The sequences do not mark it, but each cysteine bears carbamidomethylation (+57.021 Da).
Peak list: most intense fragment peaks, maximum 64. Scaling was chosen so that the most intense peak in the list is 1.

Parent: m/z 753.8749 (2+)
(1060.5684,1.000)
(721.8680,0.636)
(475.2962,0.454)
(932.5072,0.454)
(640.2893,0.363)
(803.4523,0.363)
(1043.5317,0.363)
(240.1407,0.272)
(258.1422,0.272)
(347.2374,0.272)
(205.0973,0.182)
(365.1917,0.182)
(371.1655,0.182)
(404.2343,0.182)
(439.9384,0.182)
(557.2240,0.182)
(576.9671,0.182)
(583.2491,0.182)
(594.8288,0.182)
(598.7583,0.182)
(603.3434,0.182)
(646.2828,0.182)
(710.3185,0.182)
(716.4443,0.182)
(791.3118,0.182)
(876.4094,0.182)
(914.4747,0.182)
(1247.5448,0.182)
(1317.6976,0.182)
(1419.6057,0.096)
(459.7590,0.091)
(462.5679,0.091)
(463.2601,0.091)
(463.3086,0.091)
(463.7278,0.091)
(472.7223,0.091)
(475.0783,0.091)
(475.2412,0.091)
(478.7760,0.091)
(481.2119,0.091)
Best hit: [Acetyl]-M[Oxidation]EKQESLGAAGSLK
Assignment confidence: 99%
PTMs: acetylation on the N-terminus and oxidation on M1
Residues whose order the peaks leave open: A10-S12, L13-K14
Explained peaks: 475.2962 [y5] | 603.3434 [y7] | 716.4443 [y8] | 803.4523 [y9] | 932.5072 [y10] | 1060.5684 [y11] | 594.8288 [y12++] | 1317.6976 [y13] | 791.3118 [b6] | 481.2119 [b8++] | 1247.5448 [b12] | 1043.5317 [y11-NH3] | 640.2893 [b5-CH4SO] | 258.1422 [EK internal]

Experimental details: The sample comes from Sus scrofa domesticus. Conditions of this sample: material: spermatozoa. The peptides come from proteins digested with trypsin. Instrument of acquisition: TripleTOF 5600.